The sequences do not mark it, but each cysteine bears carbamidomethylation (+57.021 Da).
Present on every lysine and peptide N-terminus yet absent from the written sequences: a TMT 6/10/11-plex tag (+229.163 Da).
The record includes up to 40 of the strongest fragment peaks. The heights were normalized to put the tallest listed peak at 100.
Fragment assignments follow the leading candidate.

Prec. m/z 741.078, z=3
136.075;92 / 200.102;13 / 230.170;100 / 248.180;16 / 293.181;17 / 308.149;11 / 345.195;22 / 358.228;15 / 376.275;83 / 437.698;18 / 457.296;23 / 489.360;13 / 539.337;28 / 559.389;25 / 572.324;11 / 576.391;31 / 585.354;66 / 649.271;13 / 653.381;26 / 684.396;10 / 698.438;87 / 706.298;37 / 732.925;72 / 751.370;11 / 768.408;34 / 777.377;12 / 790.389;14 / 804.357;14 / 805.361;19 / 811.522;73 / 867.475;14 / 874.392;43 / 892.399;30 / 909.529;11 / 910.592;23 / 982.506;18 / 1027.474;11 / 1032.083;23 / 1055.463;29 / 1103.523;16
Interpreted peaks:
376.275	y(1)
539.337	y(2)
653.381	y(3)
768.408	y(4)
867.475	y(5)
982.506	y(6)
358.228	b(1)
457.296	b(2)
585.354	b(3)
698.438	b(4)
811.522	b(5)
910.592	b(6)
136.075	imm Y
230.170	whole tag
Match: QVQLLVSNQDVDNYK [99%]
Modifications: only the fixed ones
Formula: C92[13C]8H163N23[15N]2O31
Intensity explained: 56%
Cleavages seen: 12 of 14
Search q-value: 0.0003
Source protein: Inositol 1,4,5-trisphosphate-gated calcium channel ITPR2 (ITPR2, Q14571)
Taxon: Homo sapiens
Measured neutral mass: 2220.212 Da
Residues whose order the peaks leave open: S7-Q9

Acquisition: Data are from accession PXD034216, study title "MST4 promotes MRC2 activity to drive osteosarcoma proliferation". Source organism: Homo sapiens. Conditions of this sample: strain: SaOS-2; material: osteosarcoma cells; tmt mix: MST4 overexpression and empty vector control, three replicates each. For digestion, trypsin was used. Which instrument and fragmentation? Orbitrap Fusion and HCD.